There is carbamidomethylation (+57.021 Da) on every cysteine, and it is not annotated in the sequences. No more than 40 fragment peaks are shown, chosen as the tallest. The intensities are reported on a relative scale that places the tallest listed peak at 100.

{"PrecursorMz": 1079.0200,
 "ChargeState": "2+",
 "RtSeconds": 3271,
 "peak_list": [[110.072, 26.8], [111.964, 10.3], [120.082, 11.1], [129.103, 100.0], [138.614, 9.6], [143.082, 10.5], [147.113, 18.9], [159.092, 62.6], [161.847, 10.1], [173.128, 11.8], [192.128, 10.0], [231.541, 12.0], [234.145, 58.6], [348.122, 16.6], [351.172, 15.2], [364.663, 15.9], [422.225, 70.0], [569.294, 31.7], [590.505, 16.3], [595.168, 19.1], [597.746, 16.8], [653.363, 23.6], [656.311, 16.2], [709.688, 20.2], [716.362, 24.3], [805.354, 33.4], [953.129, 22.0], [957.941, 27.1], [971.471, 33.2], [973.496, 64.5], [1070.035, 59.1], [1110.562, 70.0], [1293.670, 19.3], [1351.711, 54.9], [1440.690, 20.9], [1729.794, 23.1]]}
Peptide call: LKGEMMDLQHGSLFFSTSK isolated at M+1
P(correct): 85%
Monoisotopic mass: 2155.0442 Da
Organism: Homo sapiens
Order taken from the database: L1-K2, G3-D7, L8-Q9, G11-L13, S16-T17
Peaks accounted for: y1 147.113; y2 234.145; y4 422.225; y5 569.294; y6 716.362; y9 973.496; y10 1110.562; y12 1351.711; y17++ 957.941; b7 805.354; b13 1440.690; y1-H2O 129.103; immonium H 110.072; immonium F 120.082

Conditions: The sample was prepared from Homo sapiens. Digestion was done with trypsin. Fragmentation method: HCD.